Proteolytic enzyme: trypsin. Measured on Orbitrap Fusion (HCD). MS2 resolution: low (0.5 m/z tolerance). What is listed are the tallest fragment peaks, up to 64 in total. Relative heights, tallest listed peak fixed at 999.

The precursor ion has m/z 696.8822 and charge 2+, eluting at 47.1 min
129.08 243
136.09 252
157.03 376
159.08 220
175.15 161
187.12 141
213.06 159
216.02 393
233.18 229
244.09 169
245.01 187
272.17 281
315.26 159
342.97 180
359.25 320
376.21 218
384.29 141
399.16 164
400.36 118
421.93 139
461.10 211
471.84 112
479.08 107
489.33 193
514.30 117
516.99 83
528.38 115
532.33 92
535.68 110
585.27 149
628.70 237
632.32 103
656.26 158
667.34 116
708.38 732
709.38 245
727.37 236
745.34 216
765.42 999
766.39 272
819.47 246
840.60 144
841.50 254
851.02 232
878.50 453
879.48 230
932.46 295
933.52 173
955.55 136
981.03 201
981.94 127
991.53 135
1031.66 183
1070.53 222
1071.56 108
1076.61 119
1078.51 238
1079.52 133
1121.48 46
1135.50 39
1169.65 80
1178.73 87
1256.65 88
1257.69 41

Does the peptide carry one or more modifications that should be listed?
None.

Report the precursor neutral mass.
Result 1391.750 Da; calc: (m/z − 1.00728) × 2.

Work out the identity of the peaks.
175.15 y(1) +R
514.30 y(6)
708.38 y(8) +PP
765.42 y(9) +G
878.50 y(10) +L
991.53 y(11) +L
1078.51 y(12) +S
216.02 b(2) +SQ
315.26 b(3) +V
157.03 y(1)-H2O
399.16 y(5)-H2O
384.29 b(4)-H2O
667.34 b(7)-H2O
709.38 y(8) 13C
766.39 y(9) 13C
1079.52 y(12) 13C

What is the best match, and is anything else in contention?
SQVSLLGPPPGGGAR - 99%